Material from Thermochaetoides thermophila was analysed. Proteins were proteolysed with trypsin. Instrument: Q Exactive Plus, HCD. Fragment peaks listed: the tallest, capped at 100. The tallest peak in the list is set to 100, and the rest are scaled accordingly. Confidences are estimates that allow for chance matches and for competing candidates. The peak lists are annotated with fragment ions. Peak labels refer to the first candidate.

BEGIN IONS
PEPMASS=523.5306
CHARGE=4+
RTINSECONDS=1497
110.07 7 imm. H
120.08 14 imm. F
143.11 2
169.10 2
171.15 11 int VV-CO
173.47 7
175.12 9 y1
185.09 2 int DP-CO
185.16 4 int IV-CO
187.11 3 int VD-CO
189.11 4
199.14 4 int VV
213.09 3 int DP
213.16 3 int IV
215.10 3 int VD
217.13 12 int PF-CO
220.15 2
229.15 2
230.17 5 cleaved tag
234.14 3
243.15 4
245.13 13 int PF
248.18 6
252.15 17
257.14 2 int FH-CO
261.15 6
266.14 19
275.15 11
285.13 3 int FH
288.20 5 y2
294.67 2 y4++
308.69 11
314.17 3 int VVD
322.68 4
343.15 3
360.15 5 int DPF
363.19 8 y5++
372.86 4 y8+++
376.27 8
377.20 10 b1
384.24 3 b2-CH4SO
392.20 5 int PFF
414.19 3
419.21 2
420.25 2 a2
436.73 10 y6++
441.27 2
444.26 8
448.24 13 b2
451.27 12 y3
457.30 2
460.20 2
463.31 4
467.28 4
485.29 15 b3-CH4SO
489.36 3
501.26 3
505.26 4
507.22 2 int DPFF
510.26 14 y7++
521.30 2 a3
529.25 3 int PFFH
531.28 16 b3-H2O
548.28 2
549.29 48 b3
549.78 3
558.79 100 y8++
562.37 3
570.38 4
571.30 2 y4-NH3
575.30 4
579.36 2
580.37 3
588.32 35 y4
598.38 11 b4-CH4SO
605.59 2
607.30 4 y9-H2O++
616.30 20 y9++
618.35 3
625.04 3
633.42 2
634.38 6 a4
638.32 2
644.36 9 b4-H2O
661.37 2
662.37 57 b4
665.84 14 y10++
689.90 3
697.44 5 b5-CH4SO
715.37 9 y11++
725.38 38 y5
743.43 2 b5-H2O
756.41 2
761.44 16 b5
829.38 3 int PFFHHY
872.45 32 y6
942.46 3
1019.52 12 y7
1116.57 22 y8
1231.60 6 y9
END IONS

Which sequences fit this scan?
[TMT6plex]-M[Oxidation]ATIVVDPFFHHYIR
Match probability: 99%
Next best: none

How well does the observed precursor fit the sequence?
Theoretical m/z 523.5316; mass error -2.0 ppm.